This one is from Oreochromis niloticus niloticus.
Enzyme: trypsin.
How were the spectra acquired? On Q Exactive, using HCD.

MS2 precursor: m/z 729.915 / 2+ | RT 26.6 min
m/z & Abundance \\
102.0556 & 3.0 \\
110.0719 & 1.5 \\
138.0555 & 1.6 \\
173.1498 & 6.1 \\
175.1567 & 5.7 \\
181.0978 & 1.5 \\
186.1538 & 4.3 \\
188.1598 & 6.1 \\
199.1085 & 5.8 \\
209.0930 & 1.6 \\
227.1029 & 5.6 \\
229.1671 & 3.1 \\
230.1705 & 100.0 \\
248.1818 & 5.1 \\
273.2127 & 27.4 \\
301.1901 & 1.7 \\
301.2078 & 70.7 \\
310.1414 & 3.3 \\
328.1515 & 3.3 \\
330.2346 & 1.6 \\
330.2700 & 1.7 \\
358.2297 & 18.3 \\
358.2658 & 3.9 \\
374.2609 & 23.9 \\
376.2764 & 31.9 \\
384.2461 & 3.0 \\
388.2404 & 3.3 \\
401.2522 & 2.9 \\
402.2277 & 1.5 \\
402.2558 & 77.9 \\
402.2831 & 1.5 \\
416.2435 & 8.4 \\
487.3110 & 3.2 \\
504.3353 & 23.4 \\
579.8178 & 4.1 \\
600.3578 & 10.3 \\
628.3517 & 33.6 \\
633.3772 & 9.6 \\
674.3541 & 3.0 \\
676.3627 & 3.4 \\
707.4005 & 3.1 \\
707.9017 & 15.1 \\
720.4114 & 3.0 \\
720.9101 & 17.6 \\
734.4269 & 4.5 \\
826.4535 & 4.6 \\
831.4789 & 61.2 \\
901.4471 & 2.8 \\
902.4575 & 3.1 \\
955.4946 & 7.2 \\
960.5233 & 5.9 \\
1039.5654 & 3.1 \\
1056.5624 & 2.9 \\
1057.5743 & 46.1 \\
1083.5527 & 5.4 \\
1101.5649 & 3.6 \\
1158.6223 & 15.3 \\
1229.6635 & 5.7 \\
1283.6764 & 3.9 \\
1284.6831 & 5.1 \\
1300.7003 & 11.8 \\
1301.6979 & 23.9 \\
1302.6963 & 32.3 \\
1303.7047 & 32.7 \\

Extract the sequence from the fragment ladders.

The neutral mass is 1457.815 Da for the 2+ precursor at m/z 729.915.

y ladder as read from the C-terminus, with water plus a proton (19.018) as the base:
y1 376.2764: +357.2586 = K(+229.16)
y2 504.3353: +128.0589 = Q
y3 633.3772: +129.0419 = E
y4 734.4269: +101.0497 = T
y5 831.4789: +97.0520 = P
y6 960.5233: +129.0444 = E
y7 1057.5743: +97.0510 = P
y8 1158.6223: +101.0480 = T
Between the last y ion and the whole peptide (MH+): 300.20 = A with the terminal +229.16

b-ion series, N-terminus onward, starting at 1.007 (a proton):
b1 301.2078: +300.2005 = A with the terminal +229.16
b2 402.2558: +101.0480 = T
b4 628.3517: +226.0959 = tentatively E + P, order unknown
b6 826.4535: +198.1018 = tentatively P + T, order unknown
b7 955.4946: +129.0411 = E
b8 1083.5527: +128.0581 = Q
From the last b ion to the whole peptide (MH+ - H2O): 357.26 = K(+229.16)

Peptide match [+229.1629]-ATPEPTEQK[+229.1629]; calc. mass 1457.813 Da.

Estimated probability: 99%
Explained peaks:
mz,ion
102.0556,imm(E)
181.0978,internal TP-H2O
199.1085,internal TP
209.0930,internal PE-H2O
227.1029,internal PE
230.1705,tag ion
273.2127,a1
301.2078,b1
310.1414,internal TPE-H2O
328.1515,internal TPE
358.2658,y1-H2O
374.2609,a2
376.2764,y1
384.2461,b2-H2O
402.2558,b2
416.2435,y5++
487.3110,y2-NH3
504.3353,y2
579.8178,y8++
600.3578,a4
628.3517,b4
633.3772,y3
707.4005,b5-H2O
720.9101,parent-H2O++
734.4269,y4
826.4535,b6
831.4789,y5
955.4946,b7
960.5233,y6
1039.5654,y7-H2O
1057.5743,y7
1083.5527,b8
1158.6223,y8